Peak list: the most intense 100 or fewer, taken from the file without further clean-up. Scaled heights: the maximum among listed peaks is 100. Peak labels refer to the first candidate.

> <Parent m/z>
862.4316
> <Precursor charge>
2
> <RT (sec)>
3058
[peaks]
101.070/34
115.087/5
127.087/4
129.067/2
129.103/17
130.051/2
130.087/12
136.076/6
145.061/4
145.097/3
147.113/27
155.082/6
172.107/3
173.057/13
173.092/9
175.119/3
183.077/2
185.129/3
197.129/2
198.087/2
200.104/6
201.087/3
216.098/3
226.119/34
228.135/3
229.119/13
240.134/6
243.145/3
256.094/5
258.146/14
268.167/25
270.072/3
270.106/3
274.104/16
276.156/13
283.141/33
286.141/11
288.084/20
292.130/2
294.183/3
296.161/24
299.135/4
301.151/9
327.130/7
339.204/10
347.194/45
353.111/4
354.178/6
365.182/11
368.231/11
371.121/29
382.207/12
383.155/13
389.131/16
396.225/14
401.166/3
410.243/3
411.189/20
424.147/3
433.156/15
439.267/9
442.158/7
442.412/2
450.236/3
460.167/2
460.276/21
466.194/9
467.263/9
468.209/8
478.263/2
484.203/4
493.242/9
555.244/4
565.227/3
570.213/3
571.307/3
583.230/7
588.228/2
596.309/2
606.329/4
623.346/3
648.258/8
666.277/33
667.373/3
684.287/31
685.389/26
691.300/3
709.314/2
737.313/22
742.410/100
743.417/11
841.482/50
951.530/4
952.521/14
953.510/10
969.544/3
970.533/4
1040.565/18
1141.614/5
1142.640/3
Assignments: y1 147.113; y2 276.156; y3 347.194; y4 460.276; y6 685.389; y7 742.410; y8 841.482; y9 969.544; y10 1040.565; y11 1141.614; y11^2 571.307; b2 183.077; b3 296.161; b4 411.189; b5 468.209; b6 583.230; b7 684.287; y1-H2O 129.103; y1-NH3 130.087; y2-H2O 258.146; y6-H2O 667.373; y9-H2O 951.530; y9-NH3 952.521; b6-H2O 565.227; b7-H2O 666.277; b8-H2O 737.313; a2 155.082; a3 268.167; a6 555.244; internal DG-CO 145.061; internal TA-CO 145.097; internal AQ-CO 172.107; internal DG 173.057; internal TA 173.092; internal AI 185.129; internal AQ 200.104; internal AE 201.087; internal PQ 226.119; internal QV 228.135; internal ID 229.119; internal GDT-H2O 256.094; internal GDT 274.104; internal GPQ 283.141; internal IDG 286.141; internal DGD 288.084; internal TAQ 301.151; internal PQI 339.204; internal QVGP 382.207; internal DGDT 389.131; internal GPQI 396.225; internal IDGD 401.166; internal PQIA 410.243; imm. Q 101.070; y7 isotope 743.417
Rank 1: [Gln->pyro-Glu]-QAIDGDTAQVGPQIAEK (prob. 0.99)
Mods: cyclisation to pyroglutamate on the N-terminus | Precursor error: +3.6 ppm | Intensity explained: 77% | Backbone bonds with an ion: 14 of 16 | Precursor neutral mass: 1722.849 Da | Order not shown by the fragments: Q1-A2, P12-Q13

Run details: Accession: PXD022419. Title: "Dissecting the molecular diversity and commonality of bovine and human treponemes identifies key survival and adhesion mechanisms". The enzyme used for digestion was trypsin. Mass spectrometer: Q Exactive.